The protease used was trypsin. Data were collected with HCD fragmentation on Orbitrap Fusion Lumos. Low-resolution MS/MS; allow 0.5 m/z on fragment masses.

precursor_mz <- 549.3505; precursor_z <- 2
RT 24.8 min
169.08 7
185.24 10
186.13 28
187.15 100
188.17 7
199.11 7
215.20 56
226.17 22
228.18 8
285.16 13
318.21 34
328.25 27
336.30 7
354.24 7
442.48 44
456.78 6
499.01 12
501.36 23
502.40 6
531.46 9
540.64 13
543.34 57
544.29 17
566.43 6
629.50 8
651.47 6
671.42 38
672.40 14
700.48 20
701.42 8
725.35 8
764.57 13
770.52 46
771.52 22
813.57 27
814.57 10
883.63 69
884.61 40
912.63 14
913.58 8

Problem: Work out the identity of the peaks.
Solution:
* 318.21 = y(3) +PTT
* 543.34 = y(5) +PK
* 671.42 = y(6) +K
* 336.30 = y(6)²⁺
* 770.52 = y(7) +V
* 883.63 = y(8) +I
* 442.48 = y(8)²⁺
* 499.01 = y(9)²⁺ +I
* 215.20 = b(2) +TI
* 328.25 = b(3) +I
* 187.15 = a(2)
* 540.64 = prec-H2O²⁺
* 544.29 = y(5)+i
* 672.40 = y(6)+i
* 771.52 = y(7)+i
* 884.61 = y(8)+i

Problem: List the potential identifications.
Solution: TIIVKPKPTT
Est. probability: 99%

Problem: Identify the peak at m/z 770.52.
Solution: The peak at m/z 770.52 comes from y(7), that is, the last 7 residues (VKPKPTT), charge 1+.